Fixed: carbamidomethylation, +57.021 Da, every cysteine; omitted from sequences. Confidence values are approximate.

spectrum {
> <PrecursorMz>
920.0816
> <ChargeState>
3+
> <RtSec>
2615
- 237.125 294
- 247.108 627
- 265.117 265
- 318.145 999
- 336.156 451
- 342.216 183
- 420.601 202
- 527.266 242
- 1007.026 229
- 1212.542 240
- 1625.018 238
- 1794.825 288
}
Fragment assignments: {"b3-H2O": 318.145, "b2-H2O": 247.108, "b3": 336.156, "a2": 237.125, "y16": 1794.825, "b2": 265.117, "y4": 527.266}
Candidate sequences:
#1 YTAVSDGQAAPQGNSPKEEEGDSHQR (tentative, 60%)
Measured neutral mass: 2757.223 Da

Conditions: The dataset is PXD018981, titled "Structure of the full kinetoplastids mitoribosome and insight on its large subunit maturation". The study covers Leishmania tarentolae and Trypanosoma cruzi cruzi. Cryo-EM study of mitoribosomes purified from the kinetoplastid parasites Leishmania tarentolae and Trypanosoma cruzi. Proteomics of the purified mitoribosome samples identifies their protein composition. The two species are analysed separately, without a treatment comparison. Digestion enzyme: trypsin. Which instrument and fragmentation? Q Exactive and HCD.